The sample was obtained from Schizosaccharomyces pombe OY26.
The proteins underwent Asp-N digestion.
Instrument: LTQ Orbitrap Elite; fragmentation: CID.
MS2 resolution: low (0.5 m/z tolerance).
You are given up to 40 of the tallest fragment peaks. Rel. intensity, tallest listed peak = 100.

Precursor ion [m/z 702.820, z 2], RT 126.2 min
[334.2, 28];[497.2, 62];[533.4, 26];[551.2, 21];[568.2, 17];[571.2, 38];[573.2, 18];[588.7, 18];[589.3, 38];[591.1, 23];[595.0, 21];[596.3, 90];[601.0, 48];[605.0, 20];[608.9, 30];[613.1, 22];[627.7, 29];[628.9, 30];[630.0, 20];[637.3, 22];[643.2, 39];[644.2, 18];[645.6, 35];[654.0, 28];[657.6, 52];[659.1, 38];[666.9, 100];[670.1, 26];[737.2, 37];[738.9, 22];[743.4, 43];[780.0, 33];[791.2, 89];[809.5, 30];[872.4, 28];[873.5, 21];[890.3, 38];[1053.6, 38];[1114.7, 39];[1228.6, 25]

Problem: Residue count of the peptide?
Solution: It has 12 residues.

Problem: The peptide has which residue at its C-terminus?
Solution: Threonine (T)

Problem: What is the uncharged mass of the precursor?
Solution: It is 1403.625 Da, since (m/z − 1.00728) × 2 gives that value.

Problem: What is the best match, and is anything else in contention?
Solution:
* DAFYVFEELNGT (confident, 99%)

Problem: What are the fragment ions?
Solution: 334.2 (b3); 497.2 (b4); 533.4 (y5); 596.3 (b5); 743.4 (b6); 809.5 (y7); 872.4 (b7); 1114.7 (b9); 1228.6 (b10)

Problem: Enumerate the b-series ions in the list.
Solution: b3, b4, b5, b6, b7, b9 and b10.

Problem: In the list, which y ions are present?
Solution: y5 and y7.